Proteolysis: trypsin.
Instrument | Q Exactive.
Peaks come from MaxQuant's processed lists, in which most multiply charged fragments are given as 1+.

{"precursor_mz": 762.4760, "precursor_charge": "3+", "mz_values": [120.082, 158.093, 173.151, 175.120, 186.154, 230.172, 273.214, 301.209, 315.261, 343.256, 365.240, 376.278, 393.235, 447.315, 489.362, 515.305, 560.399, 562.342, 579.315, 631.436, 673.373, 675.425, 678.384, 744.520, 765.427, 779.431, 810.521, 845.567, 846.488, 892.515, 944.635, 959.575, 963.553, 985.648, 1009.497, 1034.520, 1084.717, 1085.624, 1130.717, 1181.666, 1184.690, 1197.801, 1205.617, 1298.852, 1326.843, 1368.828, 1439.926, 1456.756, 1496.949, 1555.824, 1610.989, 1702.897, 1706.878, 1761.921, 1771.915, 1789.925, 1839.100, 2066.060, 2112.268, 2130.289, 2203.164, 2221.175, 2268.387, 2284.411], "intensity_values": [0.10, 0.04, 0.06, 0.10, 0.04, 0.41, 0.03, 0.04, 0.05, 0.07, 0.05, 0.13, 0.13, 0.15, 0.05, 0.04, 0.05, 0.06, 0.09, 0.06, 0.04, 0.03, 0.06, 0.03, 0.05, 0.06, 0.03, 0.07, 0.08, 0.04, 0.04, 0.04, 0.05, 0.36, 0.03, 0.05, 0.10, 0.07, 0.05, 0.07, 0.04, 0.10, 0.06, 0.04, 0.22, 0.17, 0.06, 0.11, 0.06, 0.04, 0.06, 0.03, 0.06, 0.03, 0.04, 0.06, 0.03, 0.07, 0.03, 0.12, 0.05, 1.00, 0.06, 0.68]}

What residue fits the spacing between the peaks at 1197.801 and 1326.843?
gap=129.042; residue=glutamate (E); residue mass=129.043

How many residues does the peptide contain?
Peptide length = 15 residues.

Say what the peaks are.
230.172 whole tag, 315.261 a1, 343.256 b1, 376.278 y1, 447.315 y2, 562.342 y3, 675.425 y4, 846.488 y6, 959.575 y7, 985.648 b5, 1084.717 b6, 1197.801 b7, 1298.852 a8, 1326.843 b8, 1439.926 b9, 1496.949 b10, 1610.989 b11, 1839.100 b13

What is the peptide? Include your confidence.
* [TMT6plex]-LGK[TMT6plex]LDVLELGNLDAK[TMT6plex]: very strong, 99%

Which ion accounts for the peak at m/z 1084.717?
m/z 1084.717 = b6; the first 6 residues (LGKLDV), charge 1+.

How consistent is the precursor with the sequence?
Against the calculated m/z of 762.4731, the error is +3.8 ppm.